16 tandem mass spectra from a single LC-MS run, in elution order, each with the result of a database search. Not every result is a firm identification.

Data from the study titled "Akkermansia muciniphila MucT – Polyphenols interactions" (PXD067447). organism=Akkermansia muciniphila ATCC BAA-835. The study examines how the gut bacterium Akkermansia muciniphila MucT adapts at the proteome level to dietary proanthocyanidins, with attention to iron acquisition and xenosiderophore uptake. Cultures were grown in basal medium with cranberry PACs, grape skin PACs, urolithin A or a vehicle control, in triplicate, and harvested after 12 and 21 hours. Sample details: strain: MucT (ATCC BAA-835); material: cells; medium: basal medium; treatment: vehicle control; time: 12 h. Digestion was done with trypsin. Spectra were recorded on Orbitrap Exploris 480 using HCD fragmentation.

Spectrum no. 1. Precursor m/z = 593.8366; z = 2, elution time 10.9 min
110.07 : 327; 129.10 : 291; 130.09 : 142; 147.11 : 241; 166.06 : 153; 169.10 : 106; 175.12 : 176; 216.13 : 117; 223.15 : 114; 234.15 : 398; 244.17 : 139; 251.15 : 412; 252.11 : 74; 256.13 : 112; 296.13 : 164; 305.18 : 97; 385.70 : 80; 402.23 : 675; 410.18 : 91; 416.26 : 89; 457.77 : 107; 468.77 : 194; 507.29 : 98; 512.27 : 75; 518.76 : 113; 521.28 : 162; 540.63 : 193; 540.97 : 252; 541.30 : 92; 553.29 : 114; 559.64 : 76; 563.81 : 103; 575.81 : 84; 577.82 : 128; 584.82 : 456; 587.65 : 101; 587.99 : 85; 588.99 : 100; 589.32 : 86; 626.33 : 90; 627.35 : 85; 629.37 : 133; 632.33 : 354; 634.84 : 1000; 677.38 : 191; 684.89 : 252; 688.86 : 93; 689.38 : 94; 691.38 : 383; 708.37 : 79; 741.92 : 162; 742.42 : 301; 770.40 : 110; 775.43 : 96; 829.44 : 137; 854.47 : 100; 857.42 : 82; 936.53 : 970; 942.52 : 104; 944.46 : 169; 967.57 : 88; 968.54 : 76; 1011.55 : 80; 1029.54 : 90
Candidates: no reliable match

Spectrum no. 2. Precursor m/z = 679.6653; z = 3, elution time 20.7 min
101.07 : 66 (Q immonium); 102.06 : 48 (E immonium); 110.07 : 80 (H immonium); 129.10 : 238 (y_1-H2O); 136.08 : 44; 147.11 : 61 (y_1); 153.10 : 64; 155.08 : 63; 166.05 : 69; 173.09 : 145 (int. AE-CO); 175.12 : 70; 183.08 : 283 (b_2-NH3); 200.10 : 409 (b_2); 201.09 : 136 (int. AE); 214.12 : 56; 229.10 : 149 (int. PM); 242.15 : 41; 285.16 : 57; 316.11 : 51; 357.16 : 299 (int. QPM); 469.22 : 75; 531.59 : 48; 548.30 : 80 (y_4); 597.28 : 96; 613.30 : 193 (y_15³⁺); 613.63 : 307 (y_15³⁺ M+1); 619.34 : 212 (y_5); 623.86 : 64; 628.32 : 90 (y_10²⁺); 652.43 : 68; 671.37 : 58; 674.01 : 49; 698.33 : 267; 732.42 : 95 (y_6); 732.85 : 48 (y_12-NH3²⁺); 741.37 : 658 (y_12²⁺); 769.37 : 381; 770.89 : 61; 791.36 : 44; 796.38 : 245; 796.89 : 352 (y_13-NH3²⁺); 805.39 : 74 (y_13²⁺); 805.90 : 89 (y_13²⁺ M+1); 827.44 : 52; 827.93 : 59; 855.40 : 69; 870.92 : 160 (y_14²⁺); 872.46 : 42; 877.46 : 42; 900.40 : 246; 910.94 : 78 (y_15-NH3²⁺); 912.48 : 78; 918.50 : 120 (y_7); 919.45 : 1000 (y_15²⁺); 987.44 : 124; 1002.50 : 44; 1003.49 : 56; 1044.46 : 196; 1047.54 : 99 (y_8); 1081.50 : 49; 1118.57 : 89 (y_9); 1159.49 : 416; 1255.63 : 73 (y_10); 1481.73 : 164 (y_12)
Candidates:
1) AQPMQPEHAEWLAAC[+71.0371]RK [70%]

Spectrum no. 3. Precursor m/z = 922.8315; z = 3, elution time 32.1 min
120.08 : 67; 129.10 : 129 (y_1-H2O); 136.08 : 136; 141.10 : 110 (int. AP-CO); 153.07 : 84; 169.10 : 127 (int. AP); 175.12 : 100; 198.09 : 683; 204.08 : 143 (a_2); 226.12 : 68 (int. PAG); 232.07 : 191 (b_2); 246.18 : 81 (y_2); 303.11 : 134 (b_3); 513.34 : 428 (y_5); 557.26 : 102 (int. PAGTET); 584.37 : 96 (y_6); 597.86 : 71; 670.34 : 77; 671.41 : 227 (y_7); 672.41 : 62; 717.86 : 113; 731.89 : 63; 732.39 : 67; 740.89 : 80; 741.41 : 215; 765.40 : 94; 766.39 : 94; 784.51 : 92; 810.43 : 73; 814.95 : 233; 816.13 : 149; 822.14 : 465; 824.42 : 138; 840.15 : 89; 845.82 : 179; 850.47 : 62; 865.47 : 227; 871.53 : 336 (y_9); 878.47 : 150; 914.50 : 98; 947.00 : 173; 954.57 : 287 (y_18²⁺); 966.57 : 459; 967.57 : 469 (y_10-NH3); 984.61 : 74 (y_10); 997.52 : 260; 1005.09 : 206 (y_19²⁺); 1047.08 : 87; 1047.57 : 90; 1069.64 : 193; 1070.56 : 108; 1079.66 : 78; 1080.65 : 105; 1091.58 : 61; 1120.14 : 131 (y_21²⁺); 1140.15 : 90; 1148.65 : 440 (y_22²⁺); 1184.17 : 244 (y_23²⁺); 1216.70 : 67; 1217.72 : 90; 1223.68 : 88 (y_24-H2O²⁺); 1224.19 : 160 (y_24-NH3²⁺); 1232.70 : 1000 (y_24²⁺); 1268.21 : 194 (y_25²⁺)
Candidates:
1) GC[+71.0371]APAGTETPLRLQTNTLSISAPGIVK [75%]

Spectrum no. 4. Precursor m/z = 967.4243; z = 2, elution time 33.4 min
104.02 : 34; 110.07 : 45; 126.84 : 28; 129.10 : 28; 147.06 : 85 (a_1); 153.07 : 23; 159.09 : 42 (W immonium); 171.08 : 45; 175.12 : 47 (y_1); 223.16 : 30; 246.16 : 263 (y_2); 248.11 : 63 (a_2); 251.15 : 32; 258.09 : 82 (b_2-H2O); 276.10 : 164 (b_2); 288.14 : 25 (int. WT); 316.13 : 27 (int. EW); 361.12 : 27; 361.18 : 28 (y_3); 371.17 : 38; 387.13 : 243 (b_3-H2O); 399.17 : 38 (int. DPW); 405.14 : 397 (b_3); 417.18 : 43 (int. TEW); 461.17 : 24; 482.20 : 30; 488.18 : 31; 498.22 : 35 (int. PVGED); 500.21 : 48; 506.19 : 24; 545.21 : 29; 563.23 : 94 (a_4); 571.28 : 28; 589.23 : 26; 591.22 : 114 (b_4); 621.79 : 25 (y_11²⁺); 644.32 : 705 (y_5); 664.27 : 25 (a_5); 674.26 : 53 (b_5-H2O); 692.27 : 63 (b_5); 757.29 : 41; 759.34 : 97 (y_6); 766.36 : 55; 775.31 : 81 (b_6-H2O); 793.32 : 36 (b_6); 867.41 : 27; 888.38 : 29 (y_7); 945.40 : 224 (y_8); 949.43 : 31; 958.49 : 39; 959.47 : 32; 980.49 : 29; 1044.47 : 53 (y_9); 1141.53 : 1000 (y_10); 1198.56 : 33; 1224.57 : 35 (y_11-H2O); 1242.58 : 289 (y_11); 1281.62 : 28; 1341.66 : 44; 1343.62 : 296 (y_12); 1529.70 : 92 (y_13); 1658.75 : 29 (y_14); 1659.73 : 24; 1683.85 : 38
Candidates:
1) C[+71.0371]TEWTTPVGEDPWDAR [70%]

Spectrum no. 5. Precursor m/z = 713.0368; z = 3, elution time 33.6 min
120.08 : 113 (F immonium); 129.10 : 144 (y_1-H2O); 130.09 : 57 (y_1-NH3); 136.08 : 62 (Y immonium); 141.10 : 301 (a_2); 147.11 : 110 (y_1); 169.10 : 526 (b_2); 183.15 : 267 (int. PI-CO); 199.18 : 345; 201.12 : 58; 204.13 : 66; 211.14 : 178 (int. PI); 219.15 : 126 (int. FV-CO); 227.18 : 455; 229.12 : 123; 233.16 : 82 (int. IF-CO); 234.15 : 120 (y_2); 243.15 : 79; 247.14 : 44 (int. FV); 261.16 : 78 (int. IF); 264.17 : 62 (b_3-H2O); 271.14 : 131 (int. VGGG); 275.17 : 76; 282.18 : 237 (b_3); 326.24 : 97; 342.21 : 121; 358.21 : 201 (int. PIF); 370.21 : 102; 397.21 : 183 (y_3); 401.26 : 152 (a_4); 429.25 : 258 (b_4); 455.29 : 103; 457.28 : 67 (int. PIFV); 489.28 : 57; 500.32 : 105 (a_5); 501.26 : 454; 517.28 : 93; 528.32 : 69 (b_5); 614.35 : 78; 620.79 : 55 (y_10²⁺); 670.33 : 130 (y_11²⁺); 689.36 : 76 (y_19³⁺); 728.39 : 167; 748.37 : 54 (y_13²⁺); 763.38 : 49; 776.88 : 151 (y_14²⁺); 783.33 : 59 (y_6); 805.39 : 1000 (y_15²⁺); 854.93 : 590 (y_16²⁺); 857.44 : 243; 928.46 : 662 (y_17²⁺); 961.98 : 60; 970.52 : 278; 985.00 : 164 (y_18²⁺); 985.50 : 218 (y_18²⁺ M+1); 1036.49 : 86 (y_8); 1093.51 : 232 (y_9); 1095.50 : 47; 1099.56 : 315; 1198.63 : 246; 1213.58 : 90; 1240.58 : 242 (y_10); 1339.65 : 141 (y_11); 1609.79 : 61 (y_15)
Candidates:
1) APIFVGGGVVFGPRPC[+71.0371]DYSK [70%]

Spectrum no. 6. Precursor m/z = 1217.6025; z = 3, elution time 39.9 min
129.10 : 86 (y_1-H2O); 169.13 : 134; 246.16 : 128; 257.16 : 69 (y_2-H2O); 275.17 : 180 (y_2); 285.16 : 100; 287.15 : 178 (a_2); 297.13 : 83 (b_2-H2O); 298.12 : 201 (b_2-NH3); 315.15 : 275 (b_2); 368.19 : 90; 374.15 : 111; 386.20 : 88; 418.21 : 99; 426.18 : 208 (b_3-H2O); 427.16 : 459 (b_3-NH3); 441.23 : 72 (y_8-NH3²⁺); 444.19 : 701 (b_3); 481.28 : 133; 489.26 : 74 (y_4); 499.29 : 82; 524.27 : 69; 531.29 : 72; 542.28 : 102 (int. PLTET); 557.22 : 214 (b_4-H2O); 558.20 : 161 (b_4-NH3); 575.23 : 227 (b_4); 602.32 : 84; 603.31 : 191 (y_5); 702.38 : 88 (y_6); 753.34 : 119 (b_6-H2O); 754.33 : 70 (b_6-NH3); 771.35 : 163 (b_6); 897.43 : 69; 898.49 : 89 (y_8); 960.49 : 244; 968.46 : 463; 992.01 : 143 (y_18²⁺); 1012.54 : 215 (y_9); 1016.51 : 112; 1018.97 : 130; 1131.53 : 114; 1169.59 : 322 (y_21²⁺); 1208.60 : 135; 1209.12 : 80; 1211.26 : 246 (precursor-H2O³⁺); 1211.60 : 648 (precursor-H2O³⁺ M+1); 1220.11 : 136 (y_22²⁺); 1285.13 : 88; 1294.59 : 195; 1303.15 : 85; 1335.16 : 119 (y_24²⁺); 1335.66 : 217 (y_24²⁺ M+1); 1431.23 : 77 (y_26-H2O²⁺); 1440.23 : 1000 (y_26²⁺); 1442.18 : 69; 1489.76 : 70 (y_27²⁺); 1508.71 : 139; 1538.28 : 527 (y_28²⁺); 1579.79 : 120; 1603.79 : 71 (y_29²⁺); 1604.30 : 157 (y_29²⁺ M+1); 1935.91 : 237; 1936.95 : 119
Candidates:
1) QWEMPVPLTETPEEPASFSRPLDNPVVNVDQK picked at isotope +1 [90%]
Monoisotopic mass: 3648.7770 Da; Explained intensity: 69%; Protein: Type II and III secretion system protein (Amuc_1638, B2UM14); Protein positions: 225-256

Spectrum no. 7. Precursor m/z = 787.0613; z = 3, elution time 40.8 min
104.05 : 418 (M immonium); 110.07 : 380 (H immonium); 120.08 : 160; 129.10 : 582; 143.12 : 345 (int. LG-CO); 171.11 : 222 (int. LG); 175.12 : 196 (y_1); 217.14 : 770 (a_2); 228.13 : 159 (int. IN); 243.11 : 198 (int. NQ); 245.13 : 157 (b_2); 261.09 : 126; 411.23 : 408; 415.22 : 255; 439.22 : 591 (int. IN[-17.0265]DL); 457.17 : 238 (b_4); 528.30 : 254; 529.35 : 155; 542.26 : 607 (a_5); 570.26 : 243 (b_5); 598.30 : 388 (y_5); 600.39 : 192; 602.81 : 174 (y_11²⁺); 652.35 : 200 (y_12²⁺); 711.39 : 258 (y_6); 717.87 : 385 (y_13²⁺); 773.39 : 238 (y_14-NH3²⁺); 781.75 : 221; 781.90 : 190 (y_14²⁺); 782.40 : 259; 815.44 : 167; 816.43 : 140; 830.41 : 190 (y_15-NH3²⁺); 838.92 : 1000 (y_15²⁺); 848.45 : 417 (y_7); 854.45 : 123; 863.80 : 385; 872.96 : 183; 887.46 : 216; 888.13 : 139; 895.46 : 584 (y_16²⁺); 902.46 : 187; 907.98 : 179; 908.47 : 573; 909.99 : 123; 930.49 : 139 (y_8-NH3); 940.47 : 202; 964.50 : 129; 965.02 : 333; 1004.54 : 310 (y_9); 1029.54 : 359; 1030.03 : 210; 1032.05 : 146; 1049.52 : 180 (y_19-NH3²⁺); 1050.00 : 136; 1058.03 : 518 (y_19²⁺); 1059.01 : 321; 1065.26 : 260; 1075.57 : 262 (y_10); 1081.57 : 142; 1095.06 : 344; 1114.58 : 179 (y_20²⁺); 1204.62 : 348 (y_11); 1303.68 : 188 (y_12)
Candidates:
1) MIN[-17.0265]DLINQMVEAGVHLGHQTR [75%]

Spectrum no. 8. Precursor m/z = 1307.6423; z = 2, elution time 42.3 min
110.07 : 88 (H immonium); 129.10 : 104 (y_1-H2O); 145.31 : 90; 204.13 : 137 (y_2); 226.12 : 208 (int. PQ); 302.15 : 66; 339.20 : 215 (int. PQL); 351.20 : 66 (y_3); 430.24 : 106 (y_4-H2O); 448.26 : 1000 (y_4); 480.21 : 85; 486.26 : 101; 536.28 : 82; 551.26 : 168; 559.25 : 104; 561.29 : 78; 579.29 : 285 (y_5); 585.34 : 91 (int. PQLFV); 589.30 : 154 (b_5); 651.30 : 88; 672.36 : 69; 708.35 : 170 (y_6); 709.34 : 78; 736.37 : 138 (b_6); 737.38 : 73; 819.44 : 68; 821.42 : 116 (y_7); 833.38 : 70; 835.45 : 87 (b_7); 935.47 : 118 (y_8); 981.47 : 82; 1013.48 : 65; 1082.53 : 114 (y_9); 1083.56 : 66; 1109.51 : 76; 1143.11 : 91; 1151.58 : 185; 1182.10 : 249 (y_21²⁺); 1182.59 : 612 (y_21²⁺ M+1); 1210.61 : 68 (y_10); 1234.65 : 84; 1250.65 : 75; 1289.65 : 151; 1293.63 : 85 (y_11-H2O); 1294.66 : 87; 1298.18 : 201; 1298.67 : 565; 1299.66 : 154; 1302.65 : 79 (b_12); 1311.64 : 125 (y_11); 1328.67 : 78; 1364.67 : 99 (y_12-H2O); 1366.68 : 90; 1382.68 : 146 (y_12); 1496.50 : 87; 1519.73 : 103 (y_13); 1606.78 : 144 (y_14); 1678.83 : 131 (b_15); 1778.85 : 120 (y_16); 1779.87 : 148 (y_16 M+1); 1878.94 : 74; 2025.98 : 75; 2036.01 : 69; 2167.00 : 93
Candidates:
1) YSPQLFVTASHATQFNLEMPFGK picked at isotope +1 [99%]
Monoisotopic mass: 2612.2733 Da; Explained intensity: 59%; Protein: Peptidase M16 domain protein (Amuc_0576, B2UPD6); Protein positions: 1136-1158

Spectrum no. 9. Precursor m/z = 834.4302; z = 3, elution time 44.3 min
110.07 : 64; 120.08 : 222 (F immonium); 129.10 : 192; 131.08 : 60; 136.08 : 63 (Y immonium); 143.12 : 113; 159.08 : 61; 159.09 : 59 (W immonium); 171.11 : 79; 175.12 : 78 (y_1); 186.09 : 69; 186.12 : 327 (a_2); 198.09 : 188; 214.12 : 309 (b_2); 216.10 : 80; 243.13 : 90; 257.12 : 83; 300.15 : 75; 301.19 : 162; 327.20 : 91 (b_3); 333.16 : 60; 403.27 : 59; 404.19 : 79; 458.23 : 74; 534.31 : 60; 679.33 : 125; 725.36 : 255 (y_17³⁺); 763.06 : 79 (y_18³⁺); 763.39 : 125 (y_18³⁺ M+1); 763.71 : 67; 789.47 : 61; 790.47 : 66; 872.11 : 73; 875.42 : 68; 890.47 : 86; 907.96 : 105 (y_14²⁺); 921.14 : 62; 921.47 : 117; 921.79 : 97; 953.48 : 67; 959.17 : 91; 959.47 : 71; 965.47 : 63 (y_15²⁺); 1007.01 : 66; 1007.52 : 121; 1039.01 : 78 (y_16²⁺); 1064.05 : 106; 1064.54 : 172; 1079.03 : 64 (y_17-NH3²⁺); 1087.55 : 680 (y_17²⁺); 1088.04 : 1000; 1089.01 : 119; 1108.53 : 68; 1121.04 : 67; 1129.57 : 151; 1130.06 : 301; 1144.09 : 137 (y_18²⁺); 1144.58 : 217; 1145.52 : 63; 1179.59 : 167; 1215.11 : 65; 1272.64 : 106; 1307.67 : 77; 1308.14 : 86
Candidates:
1) NVLPFDQDKIREFVTSSWYR picked at isotope +1 [90%]
Monoisotopic mass: 2499.2547 Da; Explained intensity: 33%; Protein: Nickel-dependent hydrogenase large subunit (Amuc_2129, B2UPR0); Protein positions: 323-342

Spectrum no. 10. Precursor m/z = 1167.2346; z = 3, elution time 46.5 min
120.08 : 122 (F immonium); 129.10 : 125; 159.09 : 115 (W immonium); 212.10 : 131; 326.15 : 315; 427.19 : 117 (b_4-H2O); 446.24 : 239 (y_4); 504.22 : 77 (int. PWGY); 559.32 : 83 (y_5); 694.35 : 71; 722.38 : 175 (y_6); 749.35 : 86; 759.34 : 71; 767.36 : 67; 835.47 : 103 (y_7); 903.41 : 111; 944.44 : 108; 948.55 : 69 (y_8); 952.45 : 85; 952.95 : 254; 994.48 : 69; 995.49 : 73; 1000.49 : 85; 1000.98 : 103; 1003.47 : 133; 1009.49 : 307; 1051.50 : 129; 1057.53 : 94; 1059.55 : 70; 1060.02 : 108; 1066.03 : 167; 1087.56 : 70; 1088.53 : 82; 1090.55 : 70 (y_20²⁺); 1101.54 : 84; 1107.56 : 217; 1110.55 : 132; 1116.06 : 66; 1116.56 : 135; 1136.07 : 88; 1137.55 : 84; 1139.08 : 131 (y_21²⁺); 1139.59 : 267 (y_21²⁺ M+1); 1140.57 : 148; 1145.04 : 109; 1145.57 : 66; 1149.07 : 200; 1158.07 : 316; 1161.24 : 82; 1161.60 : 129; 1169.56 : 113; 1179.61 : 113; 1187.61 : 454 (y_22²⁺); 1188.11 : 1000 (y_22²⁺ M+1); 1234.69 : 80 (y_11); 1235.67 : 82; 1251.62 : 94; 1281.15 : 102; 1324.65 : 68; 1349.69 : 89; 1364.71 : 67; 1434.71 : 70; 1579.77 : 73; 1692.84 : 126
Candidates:
1) EAFPWGYSWPPPDKTGNFADQSALIYLPSSR picked at isotope +2 [75%]
2) EAFPWGYSWPPPDKTGN[+0.9840]FADQSALIYLPSSR picked at isotope +1 [10%]
Either deamidation, or the instrument picked a heavier isotope.
Protein: Serine/threonine protein kinase (Amuc_0078, B2ULD4); Protein positions: 741-771

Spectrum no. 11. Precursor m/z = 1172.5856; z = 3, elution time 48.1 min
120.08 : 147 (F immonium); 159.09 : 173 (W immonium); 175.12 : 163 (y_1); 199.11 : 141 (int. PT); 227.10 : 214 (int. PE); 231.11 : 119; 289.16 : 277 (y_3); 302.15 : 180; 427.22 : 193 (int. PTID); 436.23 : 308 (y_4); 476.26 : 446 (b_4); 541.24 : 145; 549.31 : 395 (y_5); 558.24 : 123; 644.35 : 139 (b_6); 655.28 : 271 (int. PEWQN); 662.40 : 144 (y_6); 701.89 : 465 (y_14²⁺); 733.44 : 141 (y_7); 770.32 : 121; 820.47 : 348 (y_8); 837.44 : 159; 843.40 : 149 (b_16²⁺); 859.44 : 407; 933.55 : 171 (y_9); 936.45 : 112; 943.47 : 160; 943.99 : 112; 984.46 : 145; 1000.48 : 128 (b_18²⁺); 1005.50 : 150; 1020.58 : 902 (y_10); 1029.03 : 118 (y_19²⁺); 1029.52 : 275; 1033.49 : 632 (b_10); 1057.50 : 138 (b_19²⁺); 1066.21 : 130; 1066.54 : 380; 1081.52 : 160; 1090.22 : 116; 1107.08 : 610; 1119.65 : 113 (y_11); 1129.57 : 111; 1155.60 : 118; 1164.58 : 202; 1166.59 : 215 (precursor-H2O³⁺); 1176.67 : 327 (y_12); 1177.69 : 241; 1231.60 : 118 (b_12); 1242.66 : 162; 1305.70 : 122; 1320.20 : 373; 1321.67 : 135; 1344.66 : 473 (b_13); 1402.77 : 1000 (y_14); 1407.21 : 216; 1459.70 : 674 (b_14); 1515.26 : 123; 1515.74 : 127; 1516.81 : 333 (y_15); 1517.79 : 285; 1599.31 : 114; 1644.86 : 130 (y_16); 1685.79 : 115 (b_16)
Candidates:
1) ARFTAPASQCPTIDPEWQNPEGVSLSAILFGGR [99%]
Monoisotopic mass: 3514.7303 Da; Explained intensity: 62%; Protein: Phosphoenolpyruvate carboxykinase [GTP] (pckG, B2URF0); Protein positions: 392-424

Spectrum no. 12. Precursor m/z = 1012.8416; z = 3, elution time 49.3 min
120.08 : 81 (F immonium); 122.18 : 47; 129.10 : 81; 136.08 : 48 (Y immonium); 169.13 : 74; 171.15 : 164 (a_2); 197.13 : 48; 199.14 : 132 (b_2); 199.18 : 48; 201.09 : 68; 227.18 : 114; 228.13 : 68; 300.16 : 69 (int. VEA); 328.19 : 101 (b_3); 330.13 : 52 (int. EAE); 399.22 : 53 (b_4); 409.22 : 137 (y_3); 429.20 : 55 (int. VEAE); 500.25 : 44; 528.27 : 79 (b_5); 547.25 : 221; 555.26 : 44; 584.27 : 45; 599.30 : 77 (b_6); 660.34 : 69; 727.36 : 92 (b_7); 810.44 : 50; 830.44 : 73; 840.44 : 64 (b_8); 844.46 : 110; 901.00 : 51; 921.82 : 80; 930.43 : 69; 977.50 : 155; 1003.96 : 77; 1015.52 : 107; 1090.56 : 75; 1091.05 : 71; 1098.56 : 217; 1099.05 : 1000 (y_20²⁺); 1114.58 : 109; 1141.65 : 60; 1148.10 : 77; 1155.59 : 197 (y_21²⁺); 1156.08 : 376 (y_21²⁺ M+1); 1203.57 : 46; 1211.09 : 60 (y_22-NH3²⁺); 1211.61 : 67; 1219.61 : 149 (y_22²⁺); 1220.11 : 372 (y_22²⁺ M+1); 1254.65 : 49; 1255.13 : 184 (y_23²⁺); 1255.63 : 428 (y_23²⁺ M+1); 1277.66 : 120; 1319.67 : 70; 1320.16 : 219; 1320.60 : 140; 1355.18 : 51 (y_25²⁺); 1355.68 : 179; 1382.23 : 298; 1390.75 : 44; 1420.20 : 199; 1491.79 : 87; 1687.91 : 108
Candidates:
1) VVEAEAQIPMAMAEAFRN[+0.9840]GNLGVLDYAR [30%]
2) VVEAEAQIPMAMAEAFRNGN[+0.9840]LGVLDYAR [5%]
The peaks do not settle the modification site.

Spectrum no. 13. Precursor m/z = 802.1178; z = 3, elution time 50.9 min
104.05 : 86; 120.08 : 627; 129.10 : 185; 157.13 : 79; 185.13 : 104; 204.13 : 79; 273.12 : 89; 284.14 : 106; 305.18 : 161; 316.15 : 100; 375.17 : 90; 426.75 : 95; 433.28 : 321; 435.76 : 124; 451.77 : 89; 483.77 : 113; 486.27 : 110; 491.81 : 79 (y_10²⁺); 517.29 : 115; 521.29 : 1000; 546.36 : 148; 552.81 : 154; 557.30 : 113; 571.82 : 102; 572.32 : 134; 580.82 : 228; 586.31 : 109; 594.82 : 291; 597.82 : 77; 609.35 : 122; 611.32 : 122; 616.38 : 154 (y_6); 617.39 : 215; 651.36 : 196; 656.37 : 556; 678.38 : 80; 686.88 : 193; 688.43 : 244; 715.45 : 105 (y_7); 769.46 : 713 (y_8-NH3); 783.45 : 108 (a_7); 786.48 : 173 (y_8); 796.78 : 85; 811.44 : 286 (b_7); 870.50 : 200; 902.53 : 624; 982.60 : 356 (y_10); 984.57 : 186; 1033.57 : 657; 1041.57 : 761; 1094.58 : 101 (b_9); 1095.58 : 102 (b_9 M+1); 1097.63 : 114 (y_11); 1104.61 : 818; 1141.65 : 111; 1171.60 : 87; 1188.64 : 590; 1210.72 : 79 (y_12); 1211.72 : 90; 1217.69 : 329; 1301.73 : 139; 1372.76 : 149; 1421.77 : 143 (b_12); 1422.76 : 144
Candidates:
1) EANRLNIPWVLDPVAVGALSLR picked at isotope +1 [30%]
2) EANRLN[+0.9840]IPWVLDPVAVGALSLR [5%]
3) EAN[+0.9840]RLNIPWVLDPVAVGALSLR [5%]

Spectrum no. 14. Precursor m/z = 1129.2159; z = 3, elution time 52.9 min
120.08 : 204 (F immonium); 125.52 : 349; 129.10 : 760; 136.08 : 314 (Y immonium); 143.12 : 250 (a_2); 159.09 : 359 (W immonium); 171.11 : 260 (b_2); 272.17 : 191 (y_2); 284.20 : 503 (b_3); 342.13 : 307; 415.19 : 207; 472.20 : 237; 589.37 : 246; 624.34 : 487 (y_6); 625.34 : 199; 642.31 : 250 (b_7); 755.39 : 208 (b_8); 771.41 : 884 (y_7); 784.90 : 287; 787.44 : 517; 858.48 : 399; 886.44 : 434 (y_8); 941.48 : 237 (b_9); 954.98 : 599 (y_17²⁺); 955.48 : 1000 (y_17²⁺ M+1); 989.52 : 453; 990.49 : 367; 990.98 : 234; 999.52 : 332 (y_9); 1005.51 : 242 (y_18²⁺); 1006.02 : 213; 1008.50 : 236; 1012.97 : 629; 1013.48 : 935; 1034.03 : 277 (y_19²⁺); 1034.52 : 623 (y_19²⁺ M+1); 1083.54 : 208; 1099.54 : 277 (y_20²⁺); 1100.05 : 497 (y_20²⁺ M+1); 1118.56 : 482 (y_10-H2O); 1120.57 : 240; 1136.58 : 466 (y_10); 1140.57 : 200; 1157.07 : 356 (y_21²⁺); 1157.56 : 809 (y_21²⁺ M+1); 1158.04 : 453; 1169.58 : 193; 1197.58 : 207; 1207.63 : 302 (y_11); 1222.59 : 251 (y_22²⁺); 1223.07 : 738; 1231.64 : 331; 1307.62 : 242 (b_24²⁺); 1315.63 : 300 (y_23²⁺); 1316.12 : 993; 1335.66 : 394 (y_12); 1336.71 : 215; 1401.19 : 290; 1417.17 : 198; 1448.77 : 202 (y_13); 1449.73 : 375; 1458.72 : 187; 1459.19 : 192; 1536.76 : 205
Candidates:
1) GILADDGLWMDMGTPEAYLQAHLDFPSPAPR picked at isotope +1 [90%]
Monoisotopic mass: 3383.5955 Da; Explained intensity: 51%; Protein: Nucleotidyl transferase (Amuc_1919, B2UNL6); Protein positions: 213-243

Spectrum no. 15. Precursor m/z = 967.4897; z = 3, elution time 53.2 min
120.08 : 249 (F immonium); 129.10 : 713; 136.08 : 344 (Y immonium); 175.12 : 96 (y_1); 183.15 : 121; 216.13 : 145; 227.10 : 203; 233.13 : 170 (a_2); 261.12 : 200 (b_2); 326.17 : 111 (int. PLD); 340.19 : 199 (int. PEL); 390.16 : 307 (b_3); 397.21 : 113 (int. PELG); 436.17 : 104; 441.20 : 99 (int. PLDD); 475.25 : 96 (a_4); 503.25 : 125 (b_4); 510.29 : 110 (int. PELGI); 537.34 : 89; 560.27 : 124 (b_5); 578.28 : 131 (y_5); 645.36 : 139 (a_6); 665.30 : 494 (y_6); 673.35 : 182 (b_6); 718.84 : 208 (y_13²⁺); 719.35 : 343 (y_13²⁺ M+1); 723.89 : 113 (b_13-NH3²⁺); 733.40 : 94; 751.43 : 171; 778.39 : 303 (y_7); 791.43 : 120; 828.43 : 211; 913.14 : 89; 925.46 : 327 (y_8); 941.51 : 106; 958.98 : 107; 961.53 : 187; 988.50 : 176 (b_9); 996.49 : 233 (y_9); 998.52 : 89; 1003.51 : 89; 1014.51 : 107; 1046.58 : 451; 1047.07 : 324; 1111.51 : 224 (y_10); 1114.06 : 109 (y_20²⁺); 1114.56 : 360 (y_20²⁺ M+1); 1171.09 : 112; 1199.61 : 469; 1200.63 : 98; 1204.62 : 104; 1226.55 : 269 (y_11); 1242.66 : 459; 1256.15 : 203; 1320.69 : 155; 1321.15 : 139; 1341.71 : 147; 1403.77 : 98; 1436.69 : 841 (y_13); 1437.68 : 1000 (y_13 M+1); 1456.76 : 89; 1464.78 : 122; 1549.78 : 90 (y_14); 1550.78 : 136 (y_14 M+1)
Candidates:
1) YPELGISLDFSKLPLDDAFLSSMQGR picked at isotope +1 [99%]
Monoisotopic mass: 2898.4473 Da; Explained intensity: 58%; Protein: Glucose-6-phosphate isomerase (pgi, B2UNS2); Protein positions: 14-39

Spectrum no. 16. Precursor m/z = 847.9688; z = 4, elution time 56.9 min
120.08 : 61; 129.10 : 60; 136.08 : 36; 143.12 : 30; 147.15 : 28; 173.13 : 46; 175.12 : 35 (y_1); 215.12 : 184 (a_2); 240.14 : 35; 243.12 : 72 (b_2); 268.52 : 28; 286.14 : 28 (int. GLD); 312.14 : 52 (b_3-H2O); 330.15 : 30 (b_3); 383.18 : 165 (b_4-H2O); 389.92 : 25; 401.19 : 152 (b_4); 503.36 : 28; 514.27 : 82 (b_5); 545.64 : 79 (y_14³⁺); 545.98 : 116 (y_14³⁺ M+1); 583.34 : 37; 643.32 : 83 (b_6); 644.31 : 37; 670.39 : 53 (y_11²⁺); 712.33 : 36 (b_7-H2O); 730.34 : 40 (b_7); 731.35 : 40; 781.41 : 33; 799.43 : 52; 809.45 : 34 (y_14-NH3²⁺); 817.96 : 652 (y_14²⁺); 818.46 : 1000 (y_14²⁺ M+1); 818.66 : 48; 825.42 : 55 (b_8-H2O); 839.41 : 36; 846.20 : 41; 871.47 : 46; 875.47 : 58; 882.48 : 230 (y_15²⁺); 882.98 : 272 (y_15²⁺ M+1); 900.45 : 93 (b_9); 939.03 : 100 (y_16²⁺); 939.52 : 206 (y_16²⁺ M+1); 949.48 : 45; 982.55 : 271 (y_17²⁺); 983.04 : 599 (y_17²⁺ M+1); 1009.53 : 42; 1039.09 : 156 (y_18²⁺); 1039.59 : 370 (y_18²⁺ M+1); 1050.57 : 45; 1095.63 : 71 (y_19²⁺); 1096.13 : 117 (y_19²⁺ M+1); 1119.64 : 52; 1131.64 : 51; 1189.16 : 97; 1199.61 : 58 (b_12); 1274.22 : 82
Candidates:
1) [+26.0157]-CLSALESLGLDALLSIEPPTAPWRGKVEQIR [90%]
Monoisotopic mass: 3387.8224 Da; Explained intensity: 82%; Protein: Sulfate transporter/antisigma-factor antagonist STAS (Amuc_1122, B2UR63); Protein positions: 88-118